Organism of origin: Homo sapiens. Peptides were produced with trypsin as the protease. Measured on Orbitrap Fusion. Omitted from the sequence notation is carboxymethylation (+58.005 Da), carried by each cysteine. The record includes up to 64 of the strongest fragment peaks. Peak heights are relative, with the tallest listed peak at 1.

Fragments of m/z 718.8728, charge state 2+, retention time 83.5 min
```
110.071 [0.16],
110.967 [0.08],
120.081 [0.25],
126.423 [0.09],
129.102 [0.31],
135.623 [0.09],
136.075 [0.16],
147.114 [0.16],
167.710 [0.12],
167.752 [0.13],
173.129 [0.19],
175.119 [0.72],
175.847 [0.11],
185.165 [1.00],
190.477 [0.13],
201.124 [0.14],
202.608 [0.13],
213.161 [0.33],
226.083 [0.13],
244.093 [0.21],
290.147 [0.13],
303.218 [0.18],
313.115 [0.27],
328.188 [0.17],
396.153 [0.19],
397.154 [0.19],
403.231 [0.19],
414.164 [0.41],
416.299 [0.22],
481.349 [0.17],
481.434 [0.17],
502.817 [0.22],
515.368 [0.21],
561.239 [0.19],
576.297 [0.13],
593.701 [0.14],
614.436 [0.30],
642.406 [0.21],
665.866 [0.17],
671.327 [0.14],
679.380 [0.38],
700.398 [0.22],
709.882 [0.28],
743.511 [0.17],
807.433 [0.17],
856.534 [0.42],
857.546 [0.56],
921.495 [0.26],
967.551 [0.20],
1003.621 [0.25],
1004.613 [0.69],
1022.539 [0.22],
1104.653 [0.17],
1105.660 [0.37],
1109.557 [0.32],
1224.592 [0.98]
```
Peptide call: VIDSTNQYLLDR (very high)
Mods: none
Molecular formula: C62H101N17O22
Theoretical neutral mass: 1435.7307 Da
Precursor error: +0.2 ppm
Cleavages seen: 8 of 11
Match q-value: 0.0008
Protein match: Bifunctional ligase/repressor BirA (birA, P06709)
Protein positions: 86-97
Protein's organism: Escherichia coli
Assigned peaks:
y1 +R 175.119
y2 +D 290.147
y3 +L 403.231
y5 +YL 679.380
y6 +Q 807.433
y8 +TN 1022.539
y9 +S 1109.557
y10 +D 1224.592
b2 +VI 213.161
b3 +D 328.188
a2 185.165
immonium Y 136.075